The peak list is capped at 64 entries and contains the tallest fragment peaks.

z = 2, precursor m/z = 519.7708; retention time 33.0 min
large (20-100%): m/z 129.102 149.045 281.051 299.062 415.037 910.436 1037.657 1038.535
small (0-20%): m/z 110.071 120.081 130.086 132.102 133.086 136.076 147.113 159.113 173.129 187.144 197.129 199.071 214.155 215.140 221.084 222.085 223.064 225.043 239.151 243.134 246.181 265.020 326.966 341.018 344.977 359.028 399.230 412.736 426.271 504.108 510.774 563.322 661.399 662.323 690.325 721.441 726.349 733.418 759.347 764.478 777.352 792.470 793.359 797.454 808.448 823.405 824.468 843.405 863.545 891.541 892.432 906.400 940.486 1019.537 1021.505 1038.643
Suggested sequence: KSMESVMVK, 90%
Share of listed intensity explained: 23%
Bond coverage: 6 of 8
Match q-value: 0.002
Protein match: DNA-directed RNA polymerase II subunit RPB1 (POLR2A, P24928)
Position in protein: 866-874
Organism: Homo sapiens
Order not fixed by the main ion series: M3-E4, S5-V6
Interpreted peaks:
147.11,y1
246.18,y2
563.32,y5
823.41,y7
910.44,y8
662.32,b6
793.36,b7
892.43,b8
129.10,y1-H2O
130.09,y1-NH3
1038.54,precursor

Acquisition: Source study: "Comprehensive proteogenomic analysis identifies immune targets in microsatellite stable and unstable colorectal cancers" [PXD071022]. Sample organism: Homo sapiens. Sample conditions: material: primary tumor tissue (colon); clinical group: colorectal adenocarcinoma; extract: HLA class I peptides (W6/32 immunoprecipitation). Enzyme field: none; sample not digested. Mass spectrometer: Orbitrap Ascend.